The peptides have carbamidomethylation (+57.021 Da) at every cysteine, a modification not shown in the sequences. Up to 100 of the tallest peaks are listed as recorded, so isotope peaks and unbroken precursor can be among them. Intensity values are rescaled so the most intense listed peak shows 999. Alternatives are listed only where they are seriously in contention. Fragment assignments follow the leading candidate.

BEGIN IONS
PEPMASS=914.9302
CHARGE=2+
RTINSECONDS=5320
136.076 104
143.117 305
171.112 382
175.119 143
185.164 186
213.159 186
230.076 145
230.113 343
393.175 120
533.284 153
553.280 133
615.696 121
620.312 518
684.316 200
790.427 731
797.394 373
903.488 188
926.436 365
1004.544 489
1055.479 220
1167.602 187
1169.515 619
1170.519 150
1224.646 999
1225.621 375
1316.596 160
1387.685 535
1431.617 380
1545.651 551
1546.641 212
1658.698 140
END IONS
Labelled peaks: 1169.515 y9 | 1545.651 y12 | 171.112 b2 | 1431.617 y11 | 797.394 y6 | 926.436 y7 | 143.117 a2 | 1055.479 y8 | 1546.641 y12+i | 684.316 y5 | 185.164 int. VI-CO | 213.159 int. VI | 1316.596 y10 | 1170.519 y9+i | 230.076 int. ND | 175.119 y1 | 553.280 y4 | 136.076 immonium Y
Possible identities:
- AVINDFNEELMNTYR - 0.99
Modified residues: none | Calculated mass: 1827.8461 Da | Explained intensity: 50% | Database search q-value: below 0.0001 | Order taken from the database: A1-V2, N12-Y14

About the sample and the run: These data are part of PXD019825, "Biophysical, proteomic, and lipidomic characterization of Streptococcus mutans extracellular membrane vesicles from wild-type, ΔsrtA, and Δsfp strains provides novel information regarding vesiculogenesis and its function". Sample from Streptococcus mutans serotype C. Sample conditions: material: cytoplasmic membrane; medium: Terleckyj defined medium; genotype: sfp deletion. Proteins were digested with trypsin. What were the spectra measured on? Q Exactive HF.